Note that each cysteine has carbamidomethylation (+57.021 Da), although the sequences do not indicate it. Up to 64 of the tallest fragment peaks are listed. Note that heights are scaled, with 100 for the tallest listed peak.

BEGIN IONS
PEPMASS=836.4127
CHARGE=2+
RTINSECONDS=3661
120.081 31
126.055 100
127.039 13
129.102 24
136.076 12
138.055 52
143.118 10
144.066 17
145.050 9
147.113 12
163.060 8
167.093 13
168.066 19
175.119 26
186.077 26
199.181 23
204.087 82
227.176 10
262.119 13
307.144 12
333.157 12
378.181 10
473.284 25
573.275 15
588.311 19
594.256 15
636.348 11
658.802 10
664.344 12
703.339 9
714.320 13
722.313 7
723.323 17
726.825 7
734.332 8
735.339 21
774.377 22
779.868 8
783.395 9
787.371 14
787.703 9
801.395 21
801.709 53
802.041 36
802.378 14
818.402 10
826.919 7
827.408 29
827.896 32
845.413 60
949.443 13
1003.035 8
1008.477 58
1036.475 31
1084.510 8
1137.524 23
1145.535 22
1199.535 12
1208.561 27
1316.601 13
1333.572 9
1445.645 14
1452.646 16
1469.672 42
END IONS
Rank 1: LIEGNHYAADDVAQR
How sure: very strong, 99%
Mods: none
Chemical formula: C71H110N22O25
Calculated mass: 1670.8012 Da
Precursor error: +5.7 ppm
Intensity explained: 36%
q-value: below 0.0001
Precursor neutral mass: 1670.811 Da
Annotated peaks:
136.076,immonium Y
175.119,y1
199.181,a2
227.176,b2
473.284,y4
573.275,y10 2+
588.311,y5
636.348,a6
658.802,y12 2+
664.344,b6
703.339,y6
714.320,y13-H2O 2+
723.323,y13 2+
774.377,y7
779.868,y14 2+
827.408,b7
827.896,parent-NH3 2+
845.413,y8
1008.477,y9
1084.510,b10
1145.535,y10
1199.535,b11
1316.601,y12
1445.645,y13

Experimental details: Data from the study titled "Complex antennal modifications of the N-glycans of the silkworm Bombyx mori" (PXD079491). The sample originates from Bombyx mori. Sample details: extract: HILIC glycopeptide enrichment, trypsin in-solution digest. The protease used was trypsin. Acquisition: HCD on Q Exactive HF.